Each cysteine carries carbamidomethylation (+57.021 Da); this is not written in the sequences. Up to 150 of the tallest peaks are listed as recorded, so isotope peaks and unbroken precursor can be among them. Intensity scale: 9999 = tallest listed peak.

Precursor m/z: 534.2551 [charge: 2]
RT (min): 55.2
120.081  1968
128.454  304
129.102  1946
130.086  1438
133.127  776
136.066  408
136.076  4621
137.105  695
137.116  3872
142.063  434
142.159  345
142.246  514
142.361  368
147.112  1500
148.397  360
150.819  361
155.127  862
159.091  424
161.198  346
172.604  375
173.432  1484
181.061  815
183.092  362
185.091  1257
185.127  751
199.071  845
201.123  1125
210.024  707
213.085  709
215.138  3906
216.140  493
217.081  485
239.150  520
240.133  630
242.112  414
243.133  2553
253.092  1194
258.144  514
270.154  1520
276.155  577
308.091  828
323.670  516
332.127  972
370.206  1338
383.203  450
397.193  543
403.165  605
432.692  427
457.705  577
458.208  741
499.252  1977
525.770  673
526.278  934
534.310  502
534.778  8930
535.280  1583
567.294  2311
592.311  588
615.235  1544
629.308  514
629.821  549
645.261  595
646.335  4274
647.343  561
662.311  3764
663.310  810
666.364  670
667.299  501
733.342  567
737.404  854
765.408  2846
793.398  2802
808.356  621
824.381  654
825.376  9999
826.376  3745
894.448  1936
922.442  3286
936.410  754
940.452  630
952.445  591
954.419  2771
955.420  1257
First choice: LEYYENAR(+10)
Match probability: 0.99
Other contenders: n/a
Modifications: a heavy SILAC label on R8; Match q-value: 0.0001; Species: Homo sapiens; Measured neutral mass: 1066.496 Da
Annotated peaks: y1 185.127, y3 370.206, y4 499.252, y5 662.311, y6 825.376, y7 954.419, b2 243.133, y7-H2O 936.410, a2 215.138, imm. Y 136.076, a2 M+1 216.140, y5 M+1 663.310, y6 M+1 826.376, y7 M+1 955.420

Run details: The sample analysed here came from Homo sapiens. Sample conditions: strain: HEK293T; material: cells; extract: FLAG pull-down of PP7-tagged RNA. The peptides come from proteins digested with trypsin. The mass spectrometer used was Orbitrap Fusion, with HCD as the fragmentation method.